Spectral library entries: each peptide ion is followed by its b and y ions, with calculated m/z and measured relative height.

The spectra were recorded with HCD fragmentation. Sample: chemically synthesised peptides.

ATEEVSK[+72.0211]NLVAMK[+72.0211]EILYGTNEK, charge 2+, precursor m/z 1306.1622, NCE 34
    147.113 : 6 y1
    173.092 : 11 b2
    276.155 : 8 y2
    302.135 : 13 b3
    390.198 : 20 y3
    431.177 : 40 b4
    491.246 : 21 y4
    530.246 : 18 b5
    548.267 : 100 y5
    711.331 : 99 y6
    824.415 : 73 y7
    931.437 : 12 b8
    937.499 : 20 y8
    1044.521 : 19 b9
    1066.542 : 19 y9
    1266.658 : 19 y10
    1397.698 : 16 y11
    1468.735 : 27 y12
    1567.804 : 16 y13

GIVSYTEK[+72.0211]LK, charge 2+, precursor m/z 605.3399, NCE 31
    147.113 : 31 y1
    171.113 : 82 b2
    260.197 : 10 y2
    270.181 : 18 b3
    345.705 : 1 y5++
    357.213 : 4 b4
    427.237 : 10 y6++
    460.313 : 12 y3
    475.745 : 2 b8++
    520.287 : 6 y8++
    589.356 : 16 y4
    690.403 : 38 y5
    750.367 : 1 b7
    853.467 : 30 y6
    940.499 : 100 y7
    950.483 : 6 b8
    1039.567 : 18 y8
    1063.567 : 1 b9

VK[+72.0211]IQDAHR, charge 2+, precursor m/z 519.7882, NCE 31
    175.119 : 19 y1
    300.192 : 59 b2
    312.178 : 7 y2
    313.654 : 1 y5++
    370.196 : 3 y6++
    383.215 : 21 y3
    413.276 : 7 b3
    470.254 : 25 y7++
    498.242 : 18 y4
    541.334 : 1 b4
    626.300 : 48 y5
    656.361 : 1 b5
    727.398 : 1 b6
    739.385 : 100 y6
    864.457 : 2 b7
    939.501 : 12 y7

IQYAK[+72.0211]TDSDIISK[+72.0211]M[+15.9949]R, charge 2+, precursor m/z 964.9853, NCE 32
    175.119 : 11 y1
    242.150 : 100 b2
    322.154 : 12 y2
    405.213 : 31 b3
    476.250 : 8 b4
    522.270 : 4 y3
    609.302 : 35 y4
    627.306 : 1 y10++
    676.366 : 8 b5
    722.387 : 21 y5
    727.364 : 2 y11++
    777.414 : 1 b6
    835.471 : 10 y6
    844.414 : 1 y13++
    892.441 : 5 b7
    950.498 : 7 y7
    1037.530 : 10 y8
    1094.500 : 2 b9
    1152.557 : 17 y9
    1253.604 : 33 y10
    1320.668 : 1 b11
    1453.720 : 11 y11
    1524.757 : 7 y12
    1687.821 : 4 y13
    1815.879 : 1 y14

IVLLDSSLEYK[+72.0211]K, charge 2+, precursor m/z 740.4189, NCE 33
    147.113 : 5 y1
    213.160 : 100 b2
    326.244 : 33 b3
    347.229 : 26 y2
    439.328 : 2 b4
    510.292 : 31 y3
    554.355 : 1 b5
    639.335 : 15 y4
    752.419 : 9 y5
    839.451 : 14 y6
    926.483 : 36 y7
    1041.510 : 71 y8
    1154.594 : 52 y9
    1267.678 : 60 y10
    1366.746 : 6 y11

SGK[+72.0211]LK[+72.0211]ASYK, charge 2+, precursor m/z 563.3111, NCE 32
    145.061 : 12 b2
    147.113 : 28 y1
    310.176 : 15 y2
    329.692 : 2 b5++
    345.177 : 100 b3
    365.211 : 1 b6++
    391.226 : 1 y6++
    397.208 : 23 y3
    458.261 : 11 b4
    468.245 : 37 y4
    491.284 : 15 y7++
    519.795 : 6 y8++
    658.377 : 6 b5
    668.361 : 72 y5
    729.414 : 1 b6
    781.445 : 91 y6
    816.446 : 1 b7
    979.509 : 1 b8
    981.562 : 11 y7
    1038.583 : 5 y8

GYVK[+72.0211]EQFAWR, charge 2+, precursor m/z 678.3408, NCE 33
    175.119 : 25 y1
    221.092 : 41 b2
    320.160 : 7 b3
    361.198 : 18 y2
    432.235 : 20 y3
    518.764 : 11 y7++
    520.277 : 3 b4
    568.298 : 4 y8++
    579.304 : 25 y4
    649.319 : 1 b5
    707.362 : 45 y5
    777.378 : 1 b6
    836.405 : 100 y6
    924.446 : 1 b7
    995.483 : 1 b8
    1036.521 : 100 y7
    1135.589 : 38 y8

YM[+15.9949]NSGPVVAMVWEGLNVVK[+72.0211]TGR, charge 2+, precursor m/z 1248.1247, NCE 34
    175.119 : 40 y1
    232.140 : 24 y2
    311.106 : 34 b2
    333.188 : 33 y3
    425.149 : 14 b3
    533.304 : 40 y4
    569.202 : 18 b5
    632.373 : 52 y5
    845.484 : 23 y7
    1015.589 : 69 y9
    1144.632 : 48 y10
    1330.711 : 100 y11
    1429.780 : 40 y12
    1560.820 : 40 y13
    1631.857 : 53 y14
    1730.926 : 16 y15

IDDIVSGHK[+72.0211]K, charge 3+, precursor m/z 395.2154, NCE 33
    147.113 : 5 y1
    229.118 : 23 b2
    242.648 : 5 y3++
    271.158 : 3 y4++
    314.674 : 11 y5++
    344.145 : 31 b3
    347.229 : 65 y2
    364.208 : 8 y6++
    420.751 : 1 y7++
    478.264 : 1 y8++
    484.288 : 24 y3
    535.777 : 2 y9++
    541.309 : 25 y4
    628.341 : 100 y5
    727.410 : 68 y6
    840.494 : 8 y7